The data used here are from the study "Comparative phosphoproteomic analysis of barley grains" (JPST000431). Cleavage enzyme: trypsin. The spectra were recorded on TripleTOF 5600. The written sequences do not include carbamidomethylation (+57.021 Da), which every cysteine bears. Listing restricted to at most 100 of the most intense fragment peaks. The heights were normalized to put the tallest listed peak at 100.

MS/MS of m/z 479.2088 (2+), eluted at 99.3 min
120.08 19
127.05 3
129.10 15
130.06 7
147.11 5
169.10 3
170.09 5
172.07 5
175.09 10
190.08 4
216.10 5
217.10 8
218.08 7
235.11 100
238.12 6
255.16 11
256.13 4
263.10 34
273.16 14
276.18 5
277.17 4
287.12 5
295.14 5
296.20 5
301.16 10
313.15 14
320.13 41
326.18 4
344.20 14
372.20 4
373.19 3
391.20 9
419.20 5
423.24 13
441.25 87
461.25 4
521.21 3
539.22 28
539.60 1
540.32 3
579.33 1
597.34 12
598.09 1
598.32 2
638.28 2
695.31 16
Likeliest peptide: DFGVPAS(+79.97)GK [high, 99%]
Modified residues: phosphorylation on S7
Theoretical neutral mass: 956.4005 Da
Precursor error: +2.7 ppm
Explained intensity: 72%
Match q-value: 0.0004
Stretches of unproven order: D1-F2, P5-G8
Identified fragments: 120.08 [Imm-F] | 129.10 [y1-18] | 147.11 [y1] | 169.10 [internal-PA] | 235.11 [a2] | 263.10 [b2] | 273.16 [y3-98] | 320.13 [b3] | 344.20 [y4-98] | 391.20 [a4] | 419.20 [b4] | 441.25 [y5-98] | 521.21 [y5-18] | 539.22 [y5] | 540.32 [y6-98] | 597.34 [y7-98] | 638.28 [y6] | 695.31 [y7]